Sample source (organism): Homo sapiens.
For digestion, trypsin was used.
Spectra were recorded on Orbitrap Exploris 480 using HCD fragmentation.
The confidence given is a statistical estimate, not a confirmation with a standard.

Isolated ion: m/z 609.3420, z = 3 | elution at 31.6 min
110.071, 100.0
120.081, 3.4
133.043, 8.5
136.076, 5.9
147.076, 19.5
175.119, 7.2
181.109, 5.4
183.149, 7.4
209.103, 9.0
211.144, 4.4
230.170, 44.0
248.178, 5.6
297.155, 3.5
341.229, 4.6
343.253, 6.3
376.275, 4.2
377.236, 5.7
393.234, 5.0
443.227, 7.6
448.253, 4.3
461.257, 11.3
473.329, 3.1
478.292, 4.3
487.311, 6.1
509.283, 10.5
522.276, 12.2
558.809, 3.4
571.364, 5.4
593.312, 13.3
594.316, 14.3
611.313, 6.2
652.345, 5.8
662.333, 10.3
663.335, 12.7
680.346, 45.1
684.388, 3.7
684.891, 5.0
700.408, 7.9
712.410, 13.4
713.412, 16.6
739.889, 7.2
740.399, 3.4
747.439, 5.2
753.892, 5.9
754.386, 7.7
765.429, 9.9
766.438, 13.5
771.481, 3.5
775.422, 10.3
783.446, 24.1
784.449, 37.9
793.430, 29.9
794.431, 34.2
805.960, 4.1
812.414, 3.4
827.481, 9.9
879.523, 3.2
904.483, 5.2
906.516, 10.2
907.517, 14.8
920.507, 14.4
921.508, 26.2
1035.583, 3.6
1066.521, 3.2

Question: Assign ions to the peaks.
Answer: 147.076 is y1+; 443.227 is y5+; 712.410 is y7+; 783.446 is y8+; 920.507 is y9+; 393.234 is b1+; 522.276 is b2+; 593.312 is b3+; 680.346 is b4+; 793.430 is b5+; 906.516 is b6+; 662.333 is b4-H2O+; 775.422 is b5-H2O+; 181.109 is int. HA-CO; 209.103 is int. HA; 297.155 is int. PAGA; 341.229 is int. ALR; 478.292 is int. HALR; 110.071 is imm(H); 136.076 is imm(Y); 230.170 is cleaved tag

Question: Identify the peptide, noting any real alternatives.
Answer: [TMT6plex]-YEASLIHALRPAGAQ [0.99]

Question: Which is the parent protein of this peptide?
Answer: Wnt inhibitory factor 1 (WIF1, Q9Y5W5), residues 341 to 355.